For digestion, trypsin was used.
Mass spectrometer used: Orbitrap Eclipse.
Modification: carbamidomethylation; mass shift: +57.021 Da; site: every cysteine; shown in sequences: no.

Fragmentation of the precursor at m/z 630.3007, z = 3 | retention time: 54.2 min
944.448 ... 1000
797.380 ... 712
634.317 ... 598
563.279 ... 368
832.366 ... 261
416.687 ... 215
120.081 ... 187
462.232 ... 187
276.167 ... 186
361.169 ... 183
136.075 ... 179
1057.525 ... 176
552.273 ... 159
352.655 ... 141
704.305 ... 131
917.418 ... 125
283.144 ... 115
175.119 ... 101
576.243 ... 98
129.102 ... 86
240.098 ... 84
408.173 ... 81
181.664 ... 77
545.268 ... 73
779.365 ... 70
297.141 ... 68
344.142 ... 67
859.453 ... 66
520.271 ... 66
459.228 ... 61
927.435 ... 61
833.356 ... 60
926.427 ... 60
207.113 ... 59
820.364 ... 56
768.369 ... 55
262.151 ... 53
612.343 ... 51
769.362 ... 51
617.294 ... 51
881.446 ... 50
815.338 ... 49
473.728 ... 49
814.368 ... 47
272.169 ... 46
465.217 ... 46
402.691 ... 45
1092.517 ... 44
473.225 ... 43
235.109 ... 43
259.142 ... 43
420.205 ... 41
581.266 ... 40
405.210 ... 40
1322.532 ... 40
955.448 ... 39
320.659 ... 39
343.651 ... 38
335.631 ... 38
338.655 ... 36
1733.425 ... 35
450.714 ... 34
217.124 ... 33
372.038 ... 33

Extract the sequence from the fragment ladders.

At charge 3+, a precursor m/z of 630.3007 gives a neutral mass of 1887.880 Da.

y series from the C-terminal end, starting value H2O + H+ (19.018):
y1 175.119: +156.101 = R
y2 276.167: +101.048 = T
y3 405.210: +129.043 = E
y4 462.232: +57.022 = G
y5 563.279: +101.047 = T
y6 634.317: +71.038 = A
y7 797.380: +163.063 = Y
y8 944.448: +147.068 = F
y9 1057.525: +113.077 = L/I
Step from the last y ion to MH+: 831.36 = a gap, left open

Here is the b series, read from the N-terminus and starting from a proton (1.007):
b ion 576.243: +575.236 = a gap, left open
b ion 704.305: +128.062 = Q
b ion 832.366: +128.061 = Q
b ion 1092.517: +260.151 = a gap that fits F + L/I (order open)

That gives (575.236 Da)QQLFYATGETR; these steps do not settle the rest. L = Leu or Ile.

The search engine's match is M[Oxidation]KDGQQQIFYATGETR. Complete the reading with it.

575.236: M[Oxidation]KDGQ, 575.237 by calculation
Its calculated mass is 1887.879 Da, and the precursor gives 1887.880.

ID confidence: 99%
Peaks accounted for:
* 120.081 = imm. F
* 136.075 = imm. Y
* 175.119 = y_1
* 207.113 = int. YA-CO
* 235.109 = int. YA
* 259.142 = y_2-NH3
* 276.167 = y_2
* 343.651 = b_6-H2O++
* 344.142 = b_6-NH3++
* 352.655 = b_6++
* 405.210 = y_3
* 408.173 = b_7-NH3++
* 416.687 = b_7++
* 462.232 = y_4
* 473.225 = b_8++
* 473.728 = b_8++ isotope
* 545.268 = y_5-H2O
* 563.279 = y_5
* 576.243 = b_5
* 617.294 = y_6-NH3
* 634.317 = y_6
* 704.305 = b_6
* 768.369 = b_7-CH4SO
* 779.365 = y_7-H2O
* 797.380 = y_7
* 815.338 = b_7-NH3
* 832.366 = b_7
* 881.446 = b_8-CH4SO
* 927.435 = b_8-H2O
* 944.448 = y_8
* 1057.525 = y_9
* 1092.517 = b_9